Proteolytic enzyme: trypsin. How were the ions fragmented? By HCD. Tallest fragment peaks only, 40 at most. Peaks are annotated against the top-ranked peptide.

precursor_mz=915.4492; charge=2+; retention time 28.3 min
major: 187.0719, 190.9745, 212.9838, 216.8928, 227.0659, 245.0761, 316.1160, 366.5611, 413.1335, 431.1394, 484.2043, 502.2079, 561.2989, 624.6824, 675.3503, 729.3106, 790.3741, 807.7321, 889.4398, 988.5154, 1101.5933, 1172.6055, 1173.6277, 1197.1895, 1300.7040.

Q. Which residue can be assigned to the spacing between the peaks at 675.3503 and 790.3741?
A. Difference 115.0238, in line with aspartate (D) (residue mass 115.0269).

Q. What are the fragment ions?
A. 561.2989 = y6, 675.3503 = y7, 790.3741 = y8, 889.4398 = y9, 988.5154 = y10, 1101.5933 = y11, 1172.6055 = y12, 1300.7040 = y13, 187.0719 = b2, 316.1160 = b3, 431.1394 = b4, 729.3106 = b7, 413.1335 = b4-H2O, 227.0659 = ED-H2O internal, 245.0761 = ED internal

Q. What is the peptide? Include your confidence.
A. GEEDVQALVVDNGSGNVK
Chance of being right: 0.99
Other possibilities: n/a

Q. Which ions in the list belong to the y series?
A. y6, y7, y8, y9, y10, y11, y12 and y13.

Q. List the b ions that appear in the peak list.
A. b2, b3, b4 and b7.

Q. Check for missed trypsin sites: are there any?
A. Missed sites: 0.

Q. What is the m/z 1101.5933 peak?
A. Assignment for m/z 1101.5933: y11, i.e. the last 11 residues (LVVDNGSGNVK), charge 1+.